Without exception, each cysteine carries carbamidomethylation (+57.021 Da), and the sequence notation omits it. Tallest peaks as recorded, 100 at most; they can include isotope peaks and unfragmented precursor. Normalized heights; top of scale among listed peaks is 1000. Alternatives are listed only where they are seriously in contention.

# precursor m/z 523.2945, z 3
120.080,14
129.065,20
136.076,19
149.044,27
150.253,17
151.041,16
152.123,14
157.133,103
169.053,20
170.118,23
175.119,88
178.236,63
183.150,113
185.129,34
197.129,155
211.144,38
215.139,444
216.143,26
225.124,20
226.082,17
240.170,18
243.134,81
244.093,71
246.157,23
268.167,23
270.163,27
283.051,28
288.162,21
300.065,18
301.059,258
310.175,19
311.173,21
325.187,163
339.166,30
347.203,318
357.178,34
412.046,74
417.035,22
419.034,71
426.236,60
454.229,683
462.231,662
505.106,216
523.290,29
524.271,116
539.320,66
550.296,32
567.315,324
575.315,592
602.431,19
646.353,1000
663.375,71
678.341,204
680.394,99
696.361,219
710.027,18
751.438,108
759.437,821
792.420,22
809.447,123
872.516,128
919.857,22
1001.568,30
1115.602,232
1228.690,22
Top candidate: EIPLNEILAIDTAR, probability 0.99
Mods: none; Elemental formula: C69H118N18O23; Monoisotopic mass: 1566.8617 Da; Matched intensity: 81%; Observed mass: 1566.862 Da
Assignments: int LA-CO = 157.133; y1 = 175.119; int IP-CO = 183.150; int LA = 185.129; int IP = 211.144; a2 = 215.139; a2 iso1 = 216.143; b2-H2O = 225.124; int NE-H2O = 226.082; b2 = 243.134; int NE = 244.093; y2 = 246.157; y5^2+ = 288.162; int PLN = 325.187; int LNE-H2O = 339.166; y3 = 347.203; int LNE = 357.178; int PLNE = 454.229; y4 = 462.231; a5 = 539.320; b5 = 567.315; y5 = 575.315; y6 = 646.353; y12^2+ = 663.375; b6-H2O = 678.341; int PLNEIL = 680.394; b6 = 696.361; y7 = 759.437; b7-NH3 = 792.420; b7 = 809.447; y8 = 872.516; y9 = 1001.568; y10 = 1115.602; y11 = 1228.690

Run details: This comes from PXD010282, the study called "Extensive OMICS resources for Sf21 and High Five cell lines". Species listed for the study: Spodoptera frugiperda and Trichoplusia ni. Experimental condition: strain: High Five; material: cells; extract: tryptic peptides, high pH reversed-phase prefractionated; method: MaxQuant Andromeda peak list, HCD FTMS. Digestion protease: trypsin. Peaks come from MaxQuant's processed lists, in which most multiply charged fragments are given as 1+.